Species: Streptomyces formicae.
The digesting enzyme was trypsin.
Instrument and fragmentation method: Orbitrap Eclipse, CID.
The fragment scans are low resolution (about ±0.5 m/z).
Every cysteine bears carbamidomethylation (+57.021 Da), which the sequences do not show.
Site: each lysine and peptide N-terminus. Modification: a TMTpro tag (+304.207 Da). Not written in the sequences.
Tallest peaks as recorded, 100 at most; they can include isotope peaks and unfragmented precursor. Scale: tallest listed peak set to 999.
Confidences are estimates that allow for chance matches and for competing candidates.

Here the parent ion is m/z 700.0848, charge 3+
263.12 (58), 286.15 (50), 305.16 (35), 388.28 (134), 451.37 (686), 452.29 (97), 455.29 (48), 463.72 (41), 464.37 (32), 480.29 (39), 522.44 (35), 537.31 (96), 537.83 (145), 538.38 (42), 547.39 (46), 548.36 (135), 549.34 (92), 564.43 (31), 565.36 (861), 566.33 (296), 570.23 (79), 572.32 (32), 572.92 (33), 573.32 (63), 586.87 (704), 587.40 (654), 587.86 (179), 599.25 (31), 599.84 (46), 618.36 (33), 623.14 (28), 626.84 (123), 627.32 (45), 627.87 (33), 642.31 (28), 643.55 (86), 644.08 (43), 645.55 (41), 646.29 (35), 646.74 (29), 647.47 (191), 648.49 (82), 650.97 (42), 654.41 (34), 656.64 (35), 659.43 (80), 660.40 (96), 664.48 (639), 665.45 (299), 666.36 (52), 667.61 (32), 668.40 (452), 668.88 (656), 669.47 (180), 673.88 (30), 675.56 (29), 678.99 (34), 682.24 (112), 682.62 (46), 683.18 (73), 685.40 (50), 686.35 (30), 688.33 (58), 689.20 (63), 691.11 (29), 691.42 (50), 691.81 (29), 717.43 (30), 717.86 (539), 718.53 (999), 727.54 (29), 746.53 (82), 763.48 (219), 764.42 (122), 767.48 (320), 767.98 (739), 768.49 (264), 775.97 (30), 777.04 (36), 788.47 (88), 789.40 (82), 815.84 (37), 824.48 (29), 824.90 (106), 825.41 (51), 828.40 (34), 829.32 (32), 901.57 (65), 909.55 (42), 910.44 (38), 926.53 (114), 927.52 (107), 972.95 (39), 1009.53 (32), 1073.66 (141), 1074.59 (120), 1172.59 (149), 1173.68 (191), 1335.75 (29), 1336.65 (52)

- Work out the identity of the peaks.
  y(1) +K	451.37
y(2) +N	565.36
y(3) +V	664.48
y(4) +V	763.48
y(5) +Y	926.53
y(11)++	777.04
b(4)	659.43
b(5) +E	788.47
b(6) +I	901.57
b(8) +GD	1073.66
b(8)++	537.31
b(9) +V	1172.59
b(9)++	586.87
b(10) +Y	1335.75
b(10)++	668.40
b(11)++ +V	717.86
b(12)++ +V	767.48
y(2)-H2O	547.39
y(2)-NH3	548.36
y(4)-NH3	746.53
y(5)-NH3	909.55
y(1) isotope	452.29
y(2) isotope	566.33
y(3) isotope	665.45
y(4) isotope	764.42
b(8) isotope	1074.59

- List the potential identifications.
  #1 AGILEIGDVYVVNK 0.99